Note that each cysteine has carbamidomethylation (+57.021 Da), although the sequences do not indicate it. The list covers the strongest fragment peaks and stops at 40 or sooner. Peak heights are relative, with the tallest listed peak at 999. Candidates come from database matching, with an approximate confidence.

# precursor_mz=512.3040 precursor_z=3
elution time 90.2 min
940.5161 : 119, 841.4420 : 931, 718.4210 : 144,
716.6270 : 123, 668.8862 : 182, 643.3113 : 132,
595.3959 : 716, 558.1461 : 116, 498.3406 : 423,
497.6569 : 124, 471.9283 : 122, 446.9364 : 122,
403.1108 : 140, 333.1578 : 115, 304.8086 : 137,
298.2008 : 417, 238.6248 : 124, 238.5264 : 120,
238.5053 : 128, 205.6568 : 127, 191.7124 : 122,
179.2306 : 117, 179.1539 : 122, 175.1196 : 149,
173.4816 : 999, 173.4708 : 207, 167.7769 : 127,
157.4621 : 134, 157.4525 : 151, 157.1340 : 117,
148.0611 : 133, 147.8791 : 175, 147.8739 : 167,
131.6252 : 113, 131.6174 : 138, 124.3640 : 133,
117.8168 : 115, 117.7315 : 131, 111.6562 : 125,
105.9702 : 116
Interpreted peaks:
175.1196	y1 +R
498.3406	y4 +PLL
595.3959	y5 +P
298.2008	y5++
668.8862	y11++
718.4210	y12++ +V
841.4420	b7
940.5161	b8 +V
Proposed peptide: VVERLEDVPPLLR
Probability correct: 0.99
Molecular formula: C69H119N19O20; Calculated monoisotopic mass: 1533.8879 Da; Bond coverage: 6 of 12; Residues whose order the peaks leave open: E3-D7, P10-L12

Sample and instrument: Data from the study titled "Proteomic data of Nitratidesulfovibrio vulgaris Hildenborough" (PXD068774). The biological source of the sample is Nitratidesulfovibrio vulgaris str. Hildenborough. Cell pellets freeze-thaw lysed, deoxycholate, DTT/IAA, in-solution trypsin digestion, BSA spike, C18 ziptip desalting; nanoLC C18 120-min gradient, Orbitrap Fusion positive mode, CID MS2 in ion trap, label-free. Sample details: strain: Hildenborough DSM 644; material: whole cell pellet; treatment: no sulfamethoxazole; dose: 0 µM; medium: hydrogen, acetate, sulfate; time: day 31, late stationary phase; extract: tryptic digest of crude extract. Enzymatic digestion was performed using trypsin. Mass spectrometer Orbitrap Fusion, fragmentation HCD.